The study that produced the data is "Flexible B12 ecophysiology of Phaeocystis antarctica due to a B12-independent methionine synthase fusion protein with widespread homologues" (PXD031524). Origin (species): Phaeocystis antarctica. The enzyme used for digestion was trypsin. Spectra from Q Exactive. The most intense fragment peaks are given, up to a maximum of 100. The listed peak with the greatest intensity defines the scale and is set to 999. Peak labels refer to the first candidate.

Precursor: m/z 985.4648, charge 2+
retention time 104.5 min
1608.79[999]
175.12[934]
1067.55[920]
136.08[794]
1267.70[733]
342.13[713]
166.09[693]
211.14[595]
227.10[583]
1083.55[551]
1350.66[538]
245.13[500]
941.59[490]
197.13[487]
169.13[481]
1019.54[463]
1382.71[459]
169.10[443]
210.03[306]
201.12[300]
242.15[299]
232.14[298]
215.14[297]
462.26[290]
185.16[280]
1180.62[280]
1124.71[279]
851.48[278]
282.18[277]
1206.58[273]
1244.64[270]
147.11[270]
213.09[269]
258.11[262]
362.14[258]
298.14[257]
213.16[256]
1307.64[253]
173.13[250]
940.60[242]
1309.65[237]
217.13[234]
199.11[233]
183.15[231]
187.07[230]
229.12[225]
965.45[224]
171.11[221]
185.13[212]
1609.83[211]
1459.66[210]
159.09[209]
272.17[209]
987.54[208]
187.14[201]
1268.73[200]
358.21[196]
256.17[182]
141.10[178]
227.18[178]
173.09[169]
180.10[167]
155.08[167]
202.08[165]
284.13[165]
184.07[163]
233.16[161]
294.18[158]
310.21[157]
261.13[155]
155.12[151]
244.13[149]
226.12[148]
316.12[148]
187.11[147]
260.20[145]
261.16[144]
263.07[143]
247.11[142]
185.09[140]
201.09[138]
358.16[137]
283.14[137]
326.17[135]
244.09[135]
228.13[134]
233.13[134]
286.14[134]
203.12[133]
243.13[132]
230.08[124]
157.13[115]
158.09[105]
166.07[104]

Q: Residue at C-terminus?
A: That is arginine (R).

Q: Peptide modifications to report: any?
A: Yes, the peptide has oxidation on M2.

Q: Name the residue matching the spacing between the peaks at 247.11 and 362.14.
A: Measured gap 115.03 versus residue mass 115.03: a match to aspartate (D).

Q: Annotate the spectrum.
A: 175.12 (y1 +R); 232.14 (y2 +G); 462.26 (y4 +MV); 851.48 (y7 +YLL); 1067.55 (y9 +TD); 1180.62 (y10 +I); 1382.71 (y12 +DS); 1608.79 (y14 +PE); 247.11 (b2 +VM[+15.9949]); 362.14 (b3 +D); 158.09 (y1-NH3); 298.14 (b3-CH4SO); 342.13 (internal DPE); 136.08 (immonium Y)

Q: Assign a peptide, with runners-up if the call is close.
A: VM[+15.9949]DPEDSITDYLLMVGR, 0.99